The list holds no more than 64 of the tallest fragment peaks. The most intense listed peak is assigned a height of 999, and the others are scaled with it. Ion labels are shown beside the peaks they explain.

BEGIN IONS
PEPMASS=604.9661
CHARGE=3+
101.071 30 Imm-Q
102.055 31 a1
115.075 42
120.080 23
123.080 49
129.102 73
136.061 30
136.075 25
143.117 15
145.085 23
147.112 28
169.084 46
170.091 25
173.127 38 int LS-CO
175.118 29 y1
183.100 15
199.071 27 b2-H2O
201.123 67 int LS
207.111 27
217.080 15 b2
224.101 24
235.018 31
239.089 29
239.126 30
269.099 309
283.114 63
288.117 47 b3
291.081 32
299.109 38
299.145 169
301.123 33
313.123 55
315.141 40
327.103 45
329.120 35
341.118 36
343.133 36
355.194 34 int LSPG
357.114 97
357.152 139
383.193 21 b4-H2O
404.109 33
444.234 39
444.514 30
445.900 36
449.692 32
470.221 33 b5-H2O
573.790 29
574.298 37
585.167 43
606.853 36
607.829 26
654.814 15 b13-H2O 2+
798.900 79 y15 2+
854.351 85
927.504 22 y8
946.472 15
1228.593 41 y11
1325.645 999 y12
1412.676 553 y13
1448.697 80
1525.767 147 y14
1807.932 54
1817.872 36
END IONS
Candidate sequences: {"ESALSPGEDVQRGPQSR": "high"}
Mods: none; Chemical formula: C73H121N25O29; Theoretical neutral mass: 1811.8762 Da; Cleavages seen: 7 of 16; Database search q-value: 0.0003; Source protein: Procollagen C-endopeptidase enhancer 1 (Pcolce, Q61398); Organism: Mus musculus; Precursor neutral mass: 1811.876 Da; Residues the ladder does not order: E1-S2, G7-D9, V10-S16

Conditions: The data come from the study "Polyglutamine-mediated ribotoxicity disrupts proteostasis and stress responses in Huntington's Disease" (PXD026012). Species in the dataset: Homo sapiens and Mus musculus. Sample details: method: HCD, Orbitrap MS/MS peak list (MaxQuant). Cleavage enzyme: trypsin. Where isotope peaks gave a fragment's charge, it was converted to its singly charged m/z.